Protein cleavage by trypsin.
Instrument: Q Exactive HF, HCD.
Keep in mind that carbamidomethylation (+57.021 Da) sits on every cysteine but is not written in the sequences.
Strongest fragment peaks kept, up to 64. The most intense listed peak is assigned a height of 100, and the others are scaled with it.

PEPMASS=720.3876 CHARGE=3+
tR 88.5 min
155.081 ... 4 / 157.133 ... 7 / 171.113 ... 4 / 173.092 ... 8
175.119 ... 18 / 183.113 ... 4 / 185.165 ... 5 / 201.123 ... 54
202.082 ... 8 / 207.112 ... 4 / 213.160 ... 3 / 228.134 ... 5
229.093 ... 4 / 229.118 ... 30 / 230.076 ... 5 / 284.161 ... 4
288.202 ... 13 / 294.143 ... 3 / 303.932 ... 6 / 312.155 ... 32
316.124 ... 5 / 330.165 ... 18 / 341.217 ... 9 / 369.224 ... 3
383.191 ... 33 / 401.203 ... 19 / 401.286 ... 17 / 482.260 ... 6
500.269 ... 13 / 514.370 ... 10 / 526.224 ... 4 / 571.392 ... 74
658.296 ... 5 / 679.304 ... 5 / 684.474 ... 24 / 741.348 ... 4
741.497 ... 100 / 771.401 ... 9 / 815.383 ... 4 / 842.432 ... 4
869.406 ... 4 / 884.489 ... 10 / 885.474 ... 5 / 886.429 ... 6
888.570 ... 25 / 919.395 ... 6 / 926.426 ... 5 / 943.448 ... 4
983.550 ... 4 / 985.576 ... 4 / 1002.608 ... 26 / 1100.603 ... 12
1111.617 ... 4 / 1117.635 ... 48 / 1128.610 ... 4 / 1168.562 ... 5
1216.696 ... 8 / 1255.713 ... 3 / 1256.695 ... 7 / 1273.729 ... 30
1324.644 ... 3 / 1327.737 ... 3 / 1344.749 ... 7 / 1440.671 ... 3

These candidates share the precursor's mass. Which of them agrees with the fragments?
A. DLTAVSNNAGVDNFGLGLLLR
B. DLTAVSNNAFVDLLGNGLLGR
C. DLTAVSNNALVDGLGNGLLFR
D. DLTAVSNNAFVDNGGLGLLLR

A fits best. How many b and y ions match? 20 for A, 9 for B, 9 for C and 15 for D.

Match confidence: 99%
Ion assignments:
175.119,y1
288.202,y2
401.286,y3
514.370,y4
571.392,y5
684.474,y6
741.497,y7
888.570,y8
1002.608,y9
1117.635,y10
1216.696,y11
1273.729,y12
1344.749,y13
229.118,b2
330.165,b3
401.203,b4
500.269,b5
815.383,b8
886.429,b9
943.448,b10
985.576,y9-NH3
1100.603,y10-NH3
1255.713,y12-H2O
1256.695,y12-NH3
1327.737,y13-NH3
312.155,b3-H2O
383.191,b4-H2O
482.260,b5-H2O
869.406,b9-NH3
926.426,b10-NH3
201.123,a2
155.081,int TA-H2O
171.113,int AV
173.092,int TA
202.082,int SN
228.134,int AGV
229.093,int NN
230.076,int DN
316.124,int SNN
341.217,int GLGL